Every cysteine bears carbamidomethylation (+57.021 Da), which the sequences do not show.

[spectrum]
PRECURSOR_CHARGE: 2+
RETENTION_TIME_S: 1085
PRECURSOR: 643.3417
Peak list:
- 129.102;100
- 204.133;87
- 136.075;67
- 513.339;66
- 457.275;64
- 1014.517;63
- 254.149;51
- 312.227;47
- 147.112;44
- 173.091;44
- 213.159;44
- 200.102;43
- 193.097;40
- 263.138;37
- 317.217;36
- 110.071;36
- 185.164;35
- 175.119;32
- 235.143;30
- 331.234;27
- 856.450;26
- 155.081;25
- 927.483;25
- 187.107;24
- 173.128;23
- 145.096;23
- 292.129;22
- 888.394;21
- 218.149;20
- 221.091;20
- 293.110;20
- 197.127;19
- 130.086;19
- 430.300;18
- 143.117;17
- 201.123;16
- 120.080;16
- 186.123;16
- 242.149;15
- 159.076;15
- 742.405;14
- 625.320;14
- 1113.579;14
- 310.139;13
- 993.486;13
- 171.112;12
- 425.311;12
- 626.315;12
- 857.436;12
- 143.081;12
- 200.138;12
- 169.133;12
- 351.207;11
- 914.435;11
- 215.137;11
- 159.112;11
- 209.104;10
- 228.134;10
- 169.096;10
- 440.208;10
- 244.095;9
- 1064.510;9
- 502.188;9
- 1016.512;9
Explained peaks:
- 147.112: y1
- 204.133: y2
- 317.217: y3
- 513.339: y5
- 742.405: y7
- 856.450: y8
- 927.483: y9
- 1014.517: y10
- 1113.579: y11
- 173.091: b2
- 129.102: y1-H2O
- 130.086: y1-NH3
- 186.123: y2-H2O
- 187.107: y2-NH3
- 155.081: b2-H2O
- 254.149: b3-H2O
- 145.096: a2
ID: ATVSANNDPVIGK (almost certain, 99%)
Theoretical neutral mass: 1284.6674 Da
Matched intensity: 41%
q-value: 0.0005
Termini: one end was not made by the enzyme
Residues the ladder does not order: A1-T2, N7-D8, P9-V10

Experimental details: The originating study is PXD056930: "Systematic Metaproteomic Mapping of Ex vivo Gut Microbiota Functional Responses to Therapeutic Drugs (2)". Conditions of this sample: organism: human gut metagenome; material: feces (ex vivo cultured gut microbiota). Digested with trypsin. Mass spectrometer Orbitrap Exploris 480, fragmentation HCD.